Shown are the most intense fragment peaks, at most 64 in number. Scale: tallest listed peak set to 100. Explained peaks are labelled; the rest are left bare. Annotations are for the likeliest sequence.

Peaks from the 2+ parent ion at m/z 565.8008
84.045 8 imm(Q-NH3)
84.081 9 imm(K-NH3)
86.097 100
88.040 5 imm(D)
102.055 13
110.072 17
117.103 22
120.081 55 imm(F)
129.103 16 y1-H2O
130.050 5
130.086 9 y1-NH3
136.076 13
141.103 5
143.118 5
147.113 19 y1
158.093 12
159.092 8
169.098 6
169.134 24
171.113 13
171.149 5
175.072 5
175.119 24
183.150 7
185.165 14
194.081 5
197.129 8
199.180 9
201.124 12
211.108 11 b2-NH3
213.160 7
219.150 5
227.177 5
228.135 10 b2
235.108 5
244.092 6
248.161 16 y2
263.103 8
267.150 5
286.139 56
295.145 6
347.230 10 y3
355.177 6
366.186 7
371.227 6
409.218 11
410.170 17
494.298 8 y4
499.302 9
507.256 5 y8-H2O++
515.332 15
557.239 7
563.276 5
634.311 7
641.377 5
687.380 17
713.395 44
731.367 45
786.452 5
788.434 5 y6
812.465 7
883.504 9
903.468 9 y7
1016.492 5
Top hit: VQDFFFVTK
ID confidence: almost certain
Modifications: none
Theoretical neutral mass: 1129.5808 Da
Precursor error: +5.5 ppm
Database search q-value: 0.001
Source protein: Large neutral amino acids transporter small subunit 1 (aat-3, A0A0K3AVL7)
Position in protein: 214-222
Species: Caenorhabditis elegans
Neutral mass: 1129.587 Da
Another precursor seems to contribute: RTGAIVDVPVGDGLLGR, charge 3, m/z 565.66; its peaks: y1 at 175.119, b5 at 499.302, y5 at 515.332, y7 at 687.380, b7 at 713.395, y8 at 786.452, b8 at 812.465, y9 at 883.504

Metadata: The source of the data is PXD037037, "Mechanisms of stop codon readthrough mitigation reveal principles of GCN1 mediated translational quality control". The study's record names Caenorhabditis elegans and Homo sapiens. Protein cleavage by trypsin. The instrument was Q Exactive HF, and the fragmentation method was HCD.